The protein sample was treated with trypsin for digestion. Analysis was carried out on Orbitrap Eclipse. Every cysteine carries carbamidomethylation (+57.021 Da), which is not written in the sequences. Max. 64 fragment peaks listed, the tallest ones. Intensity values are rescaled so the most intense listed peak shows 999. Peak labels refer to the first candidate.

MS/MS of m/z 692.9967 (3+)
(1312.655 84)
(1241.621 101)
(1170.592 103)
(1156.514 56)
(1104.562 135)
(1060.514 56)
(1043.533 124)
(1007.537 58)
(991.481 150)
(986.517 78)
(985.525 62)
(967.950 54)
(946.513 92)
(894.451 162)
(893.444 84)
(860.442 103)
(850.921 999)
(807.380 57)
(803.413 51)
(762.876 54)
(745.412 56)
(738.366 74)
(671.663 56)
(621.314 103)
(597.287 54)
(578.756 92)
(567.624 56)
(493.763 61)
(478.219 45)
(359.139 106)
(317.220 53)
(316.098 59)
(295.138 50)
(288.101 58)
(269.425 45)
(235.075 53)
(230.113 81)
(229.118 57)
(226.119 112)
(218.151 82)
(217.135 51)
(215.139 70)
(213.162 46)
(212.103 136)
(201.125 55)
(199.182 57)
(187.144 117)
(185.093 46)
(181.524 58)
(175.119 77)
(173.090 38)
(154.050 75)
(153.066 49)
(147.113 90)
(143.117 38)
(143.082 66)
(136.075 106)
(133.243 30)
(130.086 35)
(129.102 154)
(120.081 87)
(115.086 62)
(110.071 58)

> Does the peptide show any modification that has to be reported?
Reportable modification: yes; oxidation on M4.

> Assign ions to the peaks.
mz,ion
147.113,y(1) +K
218.151,y(2) +A
317.220,y(3) +V
745.412,y(7)
860.442,y(8) +D
991.481,y(9) +M
1104.562,y(10) +L
1241.621,y(11) +H
621.314,y(11)^2
1312.655,y(12) +A
738.366,y(13)^2 +Y
850.921,y(15)^2 +PQ
967.950,y(17)^2 +SM[Oxidation]
143.082,b(2) +AA
230.113,b(3) +S
129.102,y(1)-18
130.086,y(1)-17
201.125,y(2)-17
212.103,b(3)-18
359.139,b(4)-18
115.086,a(2)
671.663,parent-64^3
226.119,int(PQ)
229.118,int(VE)
235.075,int(SM[Oxidation])
110.071,immonium H
136.075,immonium Y

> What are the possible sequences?
AASM[Oxidation]PQYAHLMDEAVEVAK
Chance of being right: 99%